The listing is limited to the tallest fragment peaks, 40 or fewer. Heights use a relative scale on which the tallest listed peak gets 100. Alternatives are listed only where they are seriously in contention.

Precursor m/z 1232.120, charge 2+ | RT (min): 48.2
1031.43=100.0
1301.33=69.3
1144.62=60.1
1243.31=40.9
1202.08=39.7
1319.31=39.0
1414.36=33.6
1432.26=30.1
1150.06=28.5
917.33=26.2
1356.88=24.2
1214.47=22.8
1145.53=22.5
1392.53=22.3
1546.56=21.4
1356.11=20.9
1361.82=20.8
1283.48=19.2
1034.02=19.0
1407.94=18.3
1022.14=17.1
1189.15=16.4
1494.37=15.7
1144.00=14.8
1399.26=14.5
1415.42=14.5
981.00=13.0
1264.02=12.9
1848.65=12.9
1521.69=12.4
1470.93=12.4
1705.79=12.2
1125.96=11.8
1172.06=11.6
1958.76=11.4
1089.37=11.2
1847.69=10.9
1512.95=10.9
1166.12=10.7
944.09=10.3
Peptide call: ITENQTAADYLVLNWDQAELR - fairly high, 90%
PTMs: none; Theoretical neutral mass: 2462.2078 Da; Matched intensity: 40%; Backbone bonds with an ion: 7 of 20; Species: Trichococcus patagoniensis; Neutral mass: 2462.225 Da; Residues whose order the peaks leave open: I1-A7, A8-D9, Y10-L11, W15-D16, Q17-R21
Fragment ions:
917.33	y7+
944.09	b9+
1031.43	y8+
1089.37	b10-H2O+
1144.62	y9+
1145.53	y9+ iso1
1243.31	y10+
1319.31	b12+
1546.56	b14+
1705.79	y14+
1847.69	b16+
1848.65	b16+ iso1
1958.76	b17-NH3+

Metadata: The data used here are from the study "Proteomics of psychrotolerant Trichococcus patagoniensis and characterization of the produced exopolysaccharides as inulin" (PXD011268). Taxon: Trichococcus patagoniensis. Experimental condition: strain: DSM 18806T; material: cells; treatment: growth at 30 °C; extract: French press lysate, in-gel tryptic digest; fraction: gel slice b. Proteolytic enzyme: trypsin. Recorded with CID fragmentation (instrument: LTQ Orbitrap). Expect fragment mass errors of up to 0.5 m/z.